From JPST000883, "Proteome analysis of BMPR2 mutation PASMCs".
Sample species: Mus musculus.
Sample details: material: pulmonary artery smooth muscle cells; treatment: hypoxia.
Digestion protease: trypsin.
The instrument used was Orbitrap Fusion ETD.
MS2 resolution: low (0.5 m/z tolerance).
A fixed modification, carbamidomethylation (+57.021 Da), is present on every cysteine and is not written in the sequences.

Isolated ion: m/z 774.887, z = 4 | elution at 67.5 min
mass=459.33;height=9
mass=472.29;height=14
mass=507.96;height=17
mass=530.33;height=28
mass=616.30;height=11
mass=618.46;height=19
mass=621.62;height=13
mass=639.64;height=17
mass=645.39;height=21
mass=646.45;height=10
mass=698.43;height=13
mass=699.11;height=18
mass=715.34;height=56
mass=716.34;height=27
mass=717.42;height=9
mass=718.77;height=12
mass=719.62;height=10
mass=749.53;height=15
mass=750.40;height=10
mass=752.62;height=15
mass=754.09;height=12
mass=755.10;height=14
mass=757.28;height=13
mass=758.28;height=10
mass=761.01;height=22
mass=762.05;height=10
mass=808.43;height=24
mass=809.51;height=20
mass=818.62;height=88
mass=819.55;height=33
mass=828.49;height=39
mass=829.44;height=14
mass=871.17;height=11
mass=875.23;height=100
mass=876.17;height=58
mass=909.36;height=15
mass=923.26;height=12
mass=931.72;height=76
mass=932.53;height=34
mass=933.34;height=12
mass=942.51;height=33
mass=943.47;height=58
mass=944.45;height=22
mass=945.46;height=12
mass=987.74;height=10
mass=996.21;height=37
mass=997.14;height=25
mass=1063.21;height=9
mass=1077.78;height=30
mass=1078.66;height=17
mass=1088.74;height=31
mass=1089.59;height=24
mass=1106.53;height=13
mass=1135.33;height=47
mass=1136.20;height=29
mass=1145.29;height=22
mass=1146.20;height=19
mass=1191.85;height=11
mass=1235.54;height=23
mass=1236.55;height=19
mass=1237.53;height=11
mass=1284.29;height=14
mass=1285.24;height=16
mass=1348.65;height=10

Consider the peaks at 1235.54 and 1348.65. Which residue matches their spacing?
The difference is 113.11, which corresponds to leucine or isoleucine (L/I), residue mass 113.08.

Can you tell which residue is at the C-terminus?
Arginine [R].

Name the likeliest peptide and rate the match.
VAAVDADDGENARLTYSIVRGNEMNLFR (high)

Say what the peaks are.
y10 2+ at 618.46, b8 at 757.28, b17 2+ at 875.23, y7 at 923.26, b18 2+ at 931.72, b10 at 943.47, b10 isotope at 944.45, y18 2+ at 1077.78, y10 at 1235.54, y10 isotope at 1236.55, y11 at 1348.65

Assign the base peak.
At m/z 875.23 the ion is b17 2+, which denotes the first 17 residues (VAAVDADDGENARLTYS), charge 2+.

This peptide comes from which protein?
MKIAA1400 protein (Pcdh10, Q80TE2), residues 661 to 688.